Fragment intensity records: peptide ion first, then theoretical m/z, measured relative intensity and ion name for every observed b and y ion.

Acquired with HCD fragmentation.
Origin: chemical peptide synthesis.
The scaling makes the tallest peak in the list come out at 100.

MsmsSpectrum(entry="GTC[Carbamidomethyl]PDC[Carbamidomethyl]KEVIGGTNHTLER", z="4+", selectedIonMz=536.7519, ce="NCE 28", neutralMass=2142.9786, x=[159.076,175.119,304.162,319.107,328.180,385.201,417.246,435.725,464.236,485.263,492.746,518.293,538.607,549.289,576.949,598.823,609.300,655.352,657.296,662.644,727.392,769.395,807.407,948.355,984.486,1047.423], ab=[24.5,8.2,6.1,4.1,1.0,5.1,2.0,1.0,8.2,2.0,51.0,13.3,17.3,42.8,4.1,12.2,100.0,6.1,20.4,39.8,6.1,5.1,5.1,6.1,9.2,5.1], ion=["b2","y1","y2","b3","y5++","y6++","y3","y7++","y8++","y13+++","y9++","y4","y14+++","y10++","y15+++","y11++","y16+++","y5","b18+++","y17+++","y13++","y6","y14++","b8","y9","b9"])

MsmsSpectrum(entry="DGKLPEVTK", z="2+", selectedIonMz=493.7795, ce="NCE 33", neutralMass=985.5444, x=[147.113,173.056,248.160,301.151,320.669,347.229,407.755,414.235,420.727,436.266,476.271,511.287,573.324,640.330,686.408,739.398,814.503,840.446], ab=[29.0,2.0,28.0,22.0,1.0,17.0,14.0,46.0,2.0,37.0,7.0,1.0,100.0,7.0,45.0,7.0,2.0,3.0], ion=["y1","b2","y2","b3","b6++","y3","y7++","b4","b8++","y8++","y4","b5","y5","b6","y6","b7","y7","b8"])

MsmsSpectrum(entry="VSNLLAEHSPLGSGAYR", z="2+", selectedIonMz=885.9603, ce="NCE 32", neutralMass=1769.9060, x=[175.119,187.108,301.151,338.182,409.219,414.235,466.241,522.765,527.319,587.286,598.356,610.294,622.805,679.347,723.378,727.398,735.889,792.910,820.431,836.426,864.457,907.463,951.489,1044.522,1161.626,1173.565,1244.602,1357.686,1433.738,1470.770,1596.802], ab=[12.0,3.0,50.0,3.0,2.0,37.0,6.0,9.0,12.0,3.0,8.0,17.0,12.0,16.0,5.0,8.0,10.0,12.0,100.0,23.0,18.0,88.0,19.0,85.0,3.0,56.0,89.0,37.0,2.0,4.0,2.0], ion=["y1","b2","b3","y2","y3","b4","y4","y10++","b5","y11++","b6","y6","y12++","y13++","y7","b7","y14++","y15++","y8","y16++","b8","y9","b9","y10","b11","y11","y12","y13","b15","y14","b16"])

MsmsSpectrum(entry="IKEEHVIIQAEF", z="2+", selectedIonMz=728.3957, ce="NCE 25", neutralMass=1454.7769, x=[166.086,242.186,295.129,366.166,371.229,425.245,481.787,494.225,500.271,545.816,581.335,607.309,637.330,645.856,671.854,720.393,736.399,849.483,956.520,962.567,1090.625,1161.663,1214.605,1290.705], ab=[15.0,4.0,11.0,11.0,1.0,3.0,4.0,17.0,2.0,35.0,62.0,10.0,14.0,100.0,2.0,8.0,23.0,28.0,1.0,32.0,24.0,20.0,2.0,6.0], ion=["y1","b2","y2","y3","b3","b7++","b8++","y4","b4","b9++","b10++","y5","b5","b11++","y11++","y6","b6","b7","y8","b8","b9","b10","y10","b11"])